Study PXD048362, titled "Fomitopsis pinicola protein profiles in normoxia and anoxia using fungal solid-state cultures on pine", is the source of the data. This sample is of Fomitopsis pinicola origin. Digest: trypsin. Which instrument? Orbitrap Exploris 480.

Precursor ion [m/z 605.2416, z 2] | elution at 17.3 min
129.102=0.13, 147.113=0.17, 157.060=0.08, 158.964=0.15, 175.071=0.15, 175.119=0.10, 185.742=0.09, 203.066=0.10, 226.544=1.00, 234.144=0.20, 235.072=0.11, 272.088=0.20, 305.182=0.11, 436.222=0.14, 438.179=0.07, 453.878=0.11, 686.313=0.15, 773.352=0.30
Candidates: {"DSSM(ox)SSYMASK": "99%"}
PTMs: oxidation on M4 | Formula: C47H76N12O21S2 | Calculated monoisotopic mass: 1208.4689 Da | Precursor error: -0.2 ppm | Intensity explained: 53% | Neutral mass: 1208.469 Da | Stretches of unproven order: D1-S2, S3-M4, S6-Y7
Labelled peaks:
ion	m/z
y(1)	147.113
y(2)	234.144
y(3)	305.182
y(4)	436.222
y(6)	686.313
y(7)	773.352
b(2)	203.066
y(1)-H2O	129.102
b(3)-H2O	272.088
a(2)	175.071
SM(ox) internal	235.072